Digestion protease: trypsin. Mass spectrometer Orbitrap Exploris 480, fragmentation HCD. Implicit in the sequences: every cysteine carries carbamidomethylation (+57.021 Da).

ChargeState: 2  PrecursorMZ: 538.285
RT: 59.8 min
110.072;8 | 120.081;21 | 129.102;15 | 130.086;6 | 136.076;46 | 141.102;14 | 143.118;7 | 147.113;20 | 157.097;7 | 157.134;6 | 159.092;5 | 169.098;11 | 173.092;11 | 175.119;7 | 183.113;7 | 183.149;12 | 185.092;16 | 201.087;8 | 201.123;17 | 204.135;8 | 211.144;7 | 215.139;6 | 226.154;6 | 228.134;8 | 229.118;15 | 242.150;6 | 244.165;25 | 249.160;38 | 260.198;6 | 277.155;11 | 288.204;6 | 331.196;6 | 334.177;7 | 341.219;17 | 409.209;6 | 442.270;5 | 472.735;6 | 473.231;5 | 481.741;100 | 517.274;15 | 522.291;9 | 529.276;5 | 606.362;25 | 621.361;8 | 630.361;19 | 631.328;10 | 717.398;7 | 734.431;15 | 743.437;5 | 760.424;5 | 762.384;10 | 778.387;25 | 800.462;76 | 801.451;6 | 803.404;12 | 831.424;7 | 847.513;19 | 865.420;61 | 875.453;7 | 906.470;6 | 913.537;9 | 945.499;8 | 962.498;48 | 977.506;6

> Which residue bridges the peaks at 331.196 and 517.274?
A difference of 186.078 is observed; it matches tryptophan (W), residue mass 186.079.

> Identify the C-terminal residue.
Lysine, written K.

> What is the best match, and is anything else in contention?
LPSFNWSPK - 99%

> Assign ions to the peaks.
481.741 = y8^2, 865.420 = y7, 244.165 = y2, 778.387 = y6, 120.081 = immonium F, 147.113 = y1, 129.102 = y1-H2O, 517.274 = y4, 183.149 = a2, 211.144 = b2, 130.086 = y1-NH3, 472.735 = y8-H2O^2, 331.196 = y3, 226.154 = y2-H2O, 529.276 = p-H2O^2, 473.231 = y8-NH3^2, 159.092 = immonium W
Another precursor seems to contribute: YLGLLENVR, 2+, precursor 538.81. Ions: 175.119 = y1, 277.155 = b2, 334.177 = b3, 630.361 = y5, 743.437 = y6, 800.462 = y7